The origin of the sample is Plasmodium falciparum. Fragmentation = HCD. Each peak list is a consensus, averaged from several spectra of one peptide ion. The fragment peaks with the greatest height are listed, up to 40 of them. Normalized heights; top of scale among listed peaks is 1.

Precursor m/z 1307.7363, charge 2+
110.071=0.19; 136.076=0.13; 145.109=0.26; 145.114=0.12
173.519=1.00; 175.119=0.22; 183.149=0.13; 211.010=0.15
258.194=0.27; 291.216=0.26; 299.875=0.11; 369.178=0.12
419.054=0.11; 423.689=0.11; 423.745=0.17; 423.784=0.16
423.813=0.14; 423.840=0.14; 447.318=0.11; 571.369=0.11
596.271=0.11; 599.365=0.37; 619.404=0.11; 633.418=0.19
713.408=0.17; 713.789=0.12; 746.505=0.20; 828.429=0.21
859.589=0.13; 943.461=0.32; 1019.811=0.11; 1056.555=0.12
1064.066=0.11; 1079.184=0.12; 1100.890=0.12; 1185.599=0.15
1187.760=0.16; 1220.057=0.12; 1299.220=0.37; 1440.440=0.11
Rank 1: [iTRAQ4plex]-INNLNDDLEELNTLLLSVK[iTRAQ4plex]R [confident, 99%]
Mods: an iTRAQ 4-plex tag on the N-terminus and an iTRAQ 4-plex tag on K19 | Bonds covered: 13 of 19 | Order not fixed by the main ion series: N2-L4, E10-L11, N12-L14, S17-V18
Ion assignments:
| m/z | ion |
|---|---|
| 1299.220 | parent-NH3++ |
| 599.365 | b4 |
| 943.461 | b7 |
| 258.194 | b1 |
| 145.109 | cleaved tag |
| 175.119 | y1 |
| 828.429 | b6 |
| 746.505 | y5 |
| 633.418 | y4 |
| 713.408 | b5 |
| 1187.760 | y9 |
| 1185.599 | b9 |
| 859.589 | y6 |
| 1056.555 | b8 |
| 447.318 | y2 |
| 571.369 | a4 |